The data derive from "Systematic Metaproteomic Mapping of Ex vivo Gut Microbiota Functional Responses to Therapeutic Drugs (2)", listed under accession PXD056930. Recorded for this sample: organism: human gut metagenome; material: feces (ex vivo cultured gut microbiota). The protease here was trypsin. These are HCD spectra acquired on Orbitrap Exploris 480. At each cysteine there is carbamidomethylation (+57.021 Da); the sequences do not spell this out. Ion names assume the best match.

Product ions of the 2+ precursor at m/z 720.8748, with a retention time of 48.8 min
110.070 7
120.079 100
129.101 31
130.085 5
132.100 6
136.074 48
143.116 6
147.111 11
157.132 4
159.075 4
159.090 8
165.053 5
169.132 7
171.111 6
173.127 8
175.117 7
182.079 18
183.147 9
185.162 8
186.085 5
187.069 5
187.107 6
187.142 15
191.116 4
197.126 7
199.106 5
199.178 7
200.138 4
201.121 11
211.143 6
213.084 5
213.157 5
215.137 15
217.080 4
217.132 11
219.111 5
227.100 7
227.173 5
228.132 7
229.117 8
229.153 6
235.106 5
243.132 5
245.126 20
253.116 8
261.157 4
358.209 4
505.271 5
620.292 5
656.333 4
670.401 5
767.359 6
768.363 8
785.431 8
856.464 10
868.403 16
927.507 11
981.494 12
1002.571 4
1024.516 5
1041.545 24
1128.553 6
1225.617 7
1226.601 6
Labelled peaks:
| m/z | ion |
|---|---|
| 120.079 | imm F |
| 136.074 | imm Y |
| 182.079 | y1 |
| 211.143 | b2-NH3 |
| 235.106 | y2-H2O |
| 253.116 | y2 |
| 670.401 | b6 |
| 785.431 | b7 |
| 856.464 | b8 |
| 927.507 | b9 |
| 1024.516 | b10-NH3 |
| 1041.545 | b10 |
Proposed sequence: KVTDLLDAANFAY, probability 0.99
Modified residues: none; Theoretical neutral mass: 1439.7296 Da; Intensity explained: 39%; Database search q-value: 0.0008; Residues the ladder does not order: K1-L6